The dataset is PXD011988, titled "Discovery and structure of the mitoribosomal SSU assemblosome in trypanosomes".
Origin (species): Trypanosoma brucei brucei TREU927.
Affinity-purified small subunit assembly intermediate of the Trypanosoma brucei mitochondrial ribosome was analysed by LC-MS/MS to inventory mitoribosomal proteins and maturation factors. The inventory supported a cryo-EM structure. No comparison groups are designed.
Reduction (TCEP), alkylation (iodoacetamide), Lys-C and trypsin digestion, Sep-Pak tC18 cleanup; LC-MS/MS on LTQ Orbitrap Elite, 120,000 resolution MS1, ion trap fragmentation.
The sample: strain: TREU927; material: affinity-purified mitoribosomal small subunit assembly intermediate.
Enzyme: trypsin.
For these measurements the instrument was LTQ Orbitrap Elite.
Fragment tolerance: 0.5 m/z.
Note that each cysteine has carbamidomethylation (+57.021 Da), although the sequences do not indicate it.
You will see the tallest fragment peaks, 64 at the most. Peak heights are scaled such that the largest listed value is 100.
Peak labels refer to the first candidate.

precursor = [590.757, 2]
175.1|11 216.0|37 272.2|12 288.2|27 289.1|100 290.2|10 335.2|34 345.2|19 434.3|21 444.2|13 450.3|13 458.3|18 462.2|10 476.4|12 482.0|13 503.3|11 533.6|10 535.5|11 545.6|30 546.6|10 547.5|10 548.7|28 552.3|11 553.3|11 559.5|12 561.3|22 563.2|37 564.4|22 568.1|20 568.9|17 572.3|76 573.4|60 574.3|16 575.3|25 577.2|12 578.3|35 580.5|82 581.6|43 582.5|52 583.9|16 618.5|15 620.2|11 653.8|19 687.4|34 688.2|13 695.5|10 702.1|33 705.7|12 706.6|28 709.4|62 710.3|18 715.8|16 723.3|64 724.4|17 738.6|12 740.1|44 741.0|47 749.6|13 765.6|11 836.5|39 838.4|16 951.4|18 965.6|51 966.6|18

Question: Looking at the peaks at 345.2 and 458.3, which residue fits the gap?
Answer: Observed difference: 113.1. Matching residue: leucine or isoleucine (L/I). Residue mass: 113.1.

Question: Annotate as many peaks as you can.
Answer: y1 175.1 | y2 335.2 | y3 434.3 | y4 563.2 | y5 723.3 | y6 836.5 | y7 965.6 | b2 216.0 | b3 345.2 | b4 458.3 | b5 618.5 | y5 isotope 724.4 | y7 isotope 966.6

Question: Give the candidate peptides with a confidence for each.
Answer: SQELCEVCR
Confidence in the match: 99%

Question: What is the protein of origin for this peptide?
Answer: Uncharacterized protein (Tb11.01.7540, Q381J7), residues 271 to 279.

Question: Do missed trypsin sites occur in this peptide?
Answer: No missed cleavages.

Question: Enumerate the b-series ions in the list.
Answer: b2, b3, b4 and b5.